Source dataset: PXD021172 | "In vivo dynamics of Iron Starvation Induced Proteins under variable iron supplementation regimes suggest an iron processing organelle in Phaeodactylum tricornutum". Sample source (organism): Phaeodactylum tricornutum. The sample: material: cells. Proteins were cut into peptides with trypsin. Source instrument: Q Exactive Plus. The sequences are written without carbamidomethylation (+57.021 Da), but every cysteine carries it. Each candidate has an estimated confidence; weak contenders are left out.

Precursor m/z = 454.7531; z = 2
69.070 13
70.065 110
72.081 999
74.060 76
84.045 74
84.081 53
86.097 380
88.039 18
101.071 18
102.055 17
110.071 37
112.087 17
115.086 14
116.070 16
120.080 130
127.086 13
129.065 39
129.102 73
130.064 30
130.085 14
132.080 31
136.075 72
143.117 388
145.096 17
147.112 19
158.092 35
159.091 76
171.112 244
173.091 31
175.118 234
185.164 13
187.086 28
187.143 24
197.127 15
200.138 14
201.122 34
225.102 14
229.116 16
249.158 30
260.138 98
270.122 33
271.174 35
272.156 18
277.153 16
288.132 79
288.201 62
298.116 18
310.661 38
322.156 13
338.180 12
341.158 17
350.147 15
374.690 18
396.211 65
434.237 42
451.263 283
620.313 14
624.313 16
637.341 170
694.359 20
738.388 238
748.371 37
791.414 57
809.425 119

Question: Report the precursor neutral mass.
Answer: 907.492 Da, obtained as 2 × (m/z − 1.00728).

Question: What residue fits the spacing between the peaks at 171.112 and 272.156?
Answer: The separation is 101.044, consistent with threonine (T) at residue mass 101.048.

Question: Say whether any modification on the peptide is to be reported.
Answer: Modifications to report: none.

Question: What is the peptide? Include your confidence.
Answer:
1. VATWYLR - 99%

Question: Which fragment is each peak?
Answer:
72.081	imm. V
143.117	a2
86.097	imm. L/I
451.263	y3
171.112	b2
738.388	y5
175.118	y1
637.341	y4
809.425	y6
260.138	internal TW-CO
288.132	internal TW
159.091	imm. W
74.060	imm. T
136.075	imm. Y
396.211	y6-H2O²⁺
288.201	y2
791.414	y6-H2O
434.237	y3-NH3
310.661	y4-NH3²⁺
271.174	y2-NH3
158.092	y1-NH3
270.122	internal TW-H2O
173.091	internal AT
249.158	internal YL-CO
272.156	b3
112.087	imm. R-NH3
145.096	internal AT-CO
277.153	internal YL
350.147	internal WY
620.313	y4-NH3

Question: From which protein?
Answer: MGS-like domain-containing protein (PHATRDRAFT_23429, B7GBN9), residues 486 to 492.

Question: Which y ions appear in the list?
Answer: y1, y2, y3, y4, y5 and y6.